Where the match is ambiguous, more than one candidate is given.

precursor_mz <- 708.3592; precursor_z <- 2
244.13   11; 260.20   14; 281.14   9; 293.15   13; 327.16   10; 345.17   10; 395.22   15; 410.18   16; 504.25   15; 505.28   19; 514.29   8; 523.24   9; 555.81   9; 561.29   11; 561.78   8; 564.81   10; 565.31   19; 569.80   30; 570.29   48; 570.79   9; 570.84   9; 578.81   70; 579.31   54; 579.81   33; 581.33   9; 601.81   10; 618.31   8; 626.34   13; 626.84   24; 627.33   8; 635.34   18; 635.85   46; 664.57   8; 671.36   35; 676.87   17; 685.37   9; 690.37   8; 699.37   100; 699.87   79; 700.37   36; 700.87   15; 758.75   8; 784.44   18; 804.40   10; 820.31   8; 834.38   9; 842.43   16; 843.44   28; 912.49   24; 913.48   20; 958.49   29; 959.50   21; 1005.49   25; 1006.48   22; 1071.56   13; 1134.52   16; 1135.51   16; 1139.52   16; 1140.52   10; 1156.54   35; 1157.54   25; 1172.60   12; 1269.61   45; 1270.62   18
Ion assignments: 260.20: y2 | 504.25: y4 | 958.49: y8 | 1071.56: y9 | 1172.60: y10 | 244.13: b2 | 345.17: b3 | 671.36: b6 | 784.44: b7 | 912.49: b8 | 1156.54: b10 | 578.81: b10²⁺ | 1269.61: b11 | 327.16: b3-H2O | 1139.52: b10-NH3 | 635.34: b11²⁺ or y11-H2O²⁺ | 699.37: precursor-H2O²⁺ | 959.50: y8 iso1 | 1140.52: b10-NH3 iso1 | 1157.54: b10 iso1
Proposed peptide: QDTIGRLQDEIQ, very high, 99%
Calculated mass: 1414.7052 Da
Intensity explained: 39%
Backbone bonds with an ion: 8 of 11
From protein: Vimentin (VIM, P08670)
Protein positions: 359-370
Species: Homo sapiens
Neutral mass: 1414.704 Da
Residues the ladder does not order: Q1-D2, G5-R6, D9-E10

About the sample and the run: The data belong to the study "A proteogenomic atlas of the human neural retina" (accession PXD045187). The sample material stems from Homo sapiens. Proteins were digested with chymotrypsin. MS used: timsTOF Pro 2. MS2 resolution: low (0.5 m/z tolerance).